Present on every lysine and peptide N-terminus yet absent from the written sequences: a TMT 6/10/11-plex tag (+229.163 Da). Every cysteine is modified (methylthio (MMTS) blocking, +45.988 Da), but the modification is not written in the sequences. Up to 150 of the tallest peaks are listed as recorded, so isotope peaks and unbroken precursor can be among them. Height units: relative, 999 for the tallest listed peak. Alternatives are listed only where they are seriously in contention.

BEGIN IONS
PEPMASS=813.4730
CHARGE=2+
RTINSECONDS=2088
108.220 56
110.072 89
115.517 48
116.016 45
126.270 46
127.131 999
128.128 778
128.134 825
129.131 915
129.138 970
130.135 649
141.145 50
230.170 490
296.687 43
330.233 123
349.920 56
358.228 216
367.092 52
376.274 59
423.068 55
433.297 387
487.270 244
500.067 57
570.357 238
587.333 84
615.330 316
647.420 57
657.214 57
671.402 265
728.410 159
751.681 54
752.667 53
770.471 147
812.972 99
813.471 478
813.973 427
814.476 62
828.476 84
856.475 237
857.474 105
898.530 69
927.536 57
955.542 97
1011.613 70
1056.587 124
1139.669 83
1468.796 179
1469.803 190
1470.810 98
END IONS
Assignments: 376.274 [y1 +K], 433.297 [y2 +G], 570.357 [y3 +H], 671.402 [y4 +T], 770.471 [y5 +V], 898.530 [y6 +Q], 1011.613 [y7 +I], 1139.669 [y8 +Q], 358.228 [b1 +Q], 487.270 [b2 +E], 615.330 [b3 +Q], 728.410 [b4 +I], 856.475 [b5 +Q], 955.542 [b6 +V], 1056.587 [b7 +T], 330.233 [a1], 587.333 [a3], 828.476 [a5], 813.471 [prec^2], 110.072 [Imm-H], 230.170 [cleaved tag], 127.131 [reporter ion], 128.128 [reporter ion], 128.134 [reporter ion], 129.131 [reporter ion], 129.138 [reporter ion], 130.135 [reporter ion], 813.973 [prec^2+i], 814.476 [prec^2+2i], 857.474 [b5+i]
Candidates, best first:
* QEQIQVTHGK 99%
Formula: C65[13C]8H122N18[15N]2O21
Calculated monoisotopic mass: 1624.9302 Da
Intensity explained: 88%
Protein's organism: Oryctolagus cuniculus
Order not shown by the fragments: none

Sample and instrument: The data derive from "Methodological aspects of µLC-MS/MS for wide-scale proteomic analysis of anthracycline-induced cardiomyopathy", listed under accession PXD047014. The sample was obtained from Oryctolagus cuniculus. Sample details: strain: New Zealand White; material: left ventricular myocardium; tmt channels: daunorubicin-treated and saline control, 3 animals each. Proteins were subjected to digestion with trypsin. The spectra come from Q Exactive, and fragmentation was by HCD.